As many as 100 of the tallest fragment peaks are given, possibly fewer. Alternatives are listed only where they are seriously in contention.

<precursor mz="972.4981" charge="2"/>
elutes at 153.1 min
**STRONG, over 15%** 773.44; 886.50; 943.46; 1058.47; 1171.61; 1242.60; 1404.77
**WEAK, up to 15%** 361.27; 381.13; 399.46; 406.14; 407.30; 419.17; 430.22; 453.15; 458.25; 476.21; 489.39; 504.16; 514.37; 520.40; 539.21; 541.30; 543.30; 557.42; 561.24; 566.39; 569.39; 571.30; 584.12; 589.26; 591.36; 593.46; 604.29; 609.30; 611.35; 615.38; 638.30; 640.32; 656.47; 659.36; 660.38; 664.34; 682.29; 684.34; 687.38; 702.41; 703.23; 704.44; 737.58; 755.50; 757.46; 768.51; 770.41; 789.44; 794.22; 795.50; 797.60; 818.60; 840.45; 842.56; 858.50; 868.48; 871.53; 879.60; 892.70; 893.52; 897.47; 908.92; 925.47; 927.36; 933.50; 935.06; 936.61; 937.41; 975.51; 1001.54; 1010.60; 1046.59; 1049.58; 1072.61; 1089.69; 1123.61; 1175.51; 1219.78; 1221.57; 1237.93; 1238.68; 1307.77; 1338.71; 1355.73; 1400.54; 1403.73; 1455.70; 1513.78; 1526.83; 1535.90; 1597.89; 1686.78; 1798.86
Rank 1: C[+57.0215]VTDILAIDPGNADAASLK
Reliability: 0.99
Modifications: carbamidomethylation on C1
Chemical formula: C82H138N22O30S
Error: +7.5 ppm
Bonds covered: 10 of 18
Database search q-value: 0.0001
Observed mass: 1942.982 Da
What each peak is:
1058.47: y11
943.46: y10
773.44: b7
886.50: b8
1242.60: y13
1171.61: y12
892.70: y18++
1355.73: y14
868.48: b8-H2O
1001.54: b9
589.26: b5
476.21: b4
1597.89: b16
702.41: b6
571.30: b5-H2O
684.34: b6-H2O
489.39: y5
1455.70: b14
789.44: y8
755.50: b7-H2O
925.47: y10-H2O
458.25: b4-H2O
561.24: a5

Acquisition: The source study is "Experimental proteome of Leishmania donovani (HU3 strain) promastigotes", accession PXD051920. The sample originates from Leishmania donovani. Recorded for this sample: strain: HU3; material: promastigote cells; time: mid-logarithmic growth phase; medium: RPMI with 10% fetal bovine serum and hemin. Digestion enzyme: trypsin. The instrument in this experiment was LTQ Orbitrap Velos. Fragment m/z values are accurate only to about 0.5.